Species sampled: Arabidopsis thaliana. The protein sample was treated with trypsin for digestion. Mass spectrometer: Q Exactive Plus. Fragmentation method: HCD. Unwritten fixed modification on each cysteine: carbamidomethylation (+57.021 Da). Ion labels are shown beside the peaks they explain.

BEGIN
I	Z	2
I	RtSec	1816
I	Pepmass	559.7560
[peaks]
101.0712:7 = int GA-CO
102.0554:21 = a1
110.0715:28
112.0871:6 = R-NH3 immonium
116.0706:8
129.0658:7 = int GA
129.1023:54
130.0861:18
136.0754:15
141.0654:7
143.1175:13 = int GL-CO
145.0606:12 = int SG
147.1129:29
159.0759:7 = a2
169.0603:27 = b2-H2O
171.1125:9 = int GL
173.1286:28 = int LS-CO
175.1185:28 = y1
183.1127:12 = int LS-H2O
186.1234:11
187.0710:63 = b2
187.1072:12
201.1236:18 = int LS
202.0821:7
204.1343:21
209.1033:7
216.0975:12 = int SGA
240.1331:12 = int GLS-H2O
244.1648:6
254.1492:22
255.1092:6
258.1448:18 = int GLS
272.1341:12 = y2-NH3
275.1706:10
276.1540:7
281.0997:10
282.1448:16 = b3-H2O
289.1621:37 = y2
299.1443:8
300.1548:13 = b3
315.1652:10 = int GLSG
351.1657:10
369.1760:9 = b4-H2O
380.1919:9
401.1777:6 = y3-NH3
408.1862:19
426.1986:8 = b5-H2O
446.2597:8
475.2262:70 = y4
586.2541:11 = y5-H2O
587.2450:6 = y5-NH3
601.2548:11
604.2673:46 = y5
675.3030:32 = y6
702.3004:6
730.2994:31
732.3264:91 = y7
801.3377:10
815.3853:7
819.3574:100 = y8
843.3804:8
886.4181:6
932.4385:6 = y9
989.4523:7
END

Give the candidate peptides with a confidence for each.
EGLSGAEGENR, 99%

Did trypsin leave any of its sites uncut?
The peptide contains none.

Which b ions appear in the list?
b2 and b3.